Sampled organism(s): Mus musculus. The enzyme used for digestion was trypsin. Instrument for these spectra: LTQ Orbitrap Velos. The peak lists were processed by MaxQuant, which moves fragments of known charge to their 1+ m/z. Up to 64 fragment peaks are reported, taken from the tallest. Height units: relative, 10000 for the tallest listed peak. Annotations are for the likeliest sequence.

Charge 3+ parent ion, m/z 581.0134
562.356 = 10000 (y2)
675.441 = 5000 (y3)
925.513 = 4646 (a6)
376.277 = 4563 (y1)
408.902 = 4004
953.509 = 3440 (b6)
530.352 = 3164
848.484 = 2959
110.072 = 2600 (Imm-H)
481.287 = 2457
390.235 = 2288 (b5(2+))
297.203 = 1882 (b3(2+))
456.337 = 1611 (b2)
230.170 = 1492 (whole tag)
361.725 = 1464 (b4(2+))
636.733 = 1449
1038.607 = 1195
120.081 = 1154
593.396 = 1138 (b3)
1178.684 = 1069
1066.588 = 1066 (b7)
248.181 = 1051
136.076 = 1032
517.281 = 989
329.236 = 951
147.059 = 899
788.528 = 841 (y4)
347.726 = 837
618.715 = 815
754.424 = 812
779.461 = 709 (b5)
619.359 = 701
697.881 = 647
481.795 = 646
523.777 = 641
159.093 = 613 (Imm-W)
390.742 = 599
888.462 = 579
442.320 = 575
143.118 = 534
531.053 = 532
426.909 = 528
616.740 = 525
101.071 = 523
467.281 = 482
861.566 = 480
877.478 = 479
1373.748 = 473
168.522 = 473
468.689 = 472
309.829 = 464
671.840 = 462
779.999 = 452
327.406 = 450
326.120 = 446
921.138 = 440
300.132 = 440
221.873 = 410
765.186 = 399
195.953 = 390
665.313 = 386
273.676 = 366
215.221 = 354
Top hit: (+229.16)-LIHEGC(+71.04)LLWK(+229.16)
ID confidence: confident
Theoretical neutral mass: 1740.0162 Da; Precursor mass error: +1.2 ppm; Matched intensity: 52%; Protein match: Rho guanine nucleotide exchange factor 2 (Arhgef2, Q60875); Residues: 474-483; Order taken from the database: L1-I2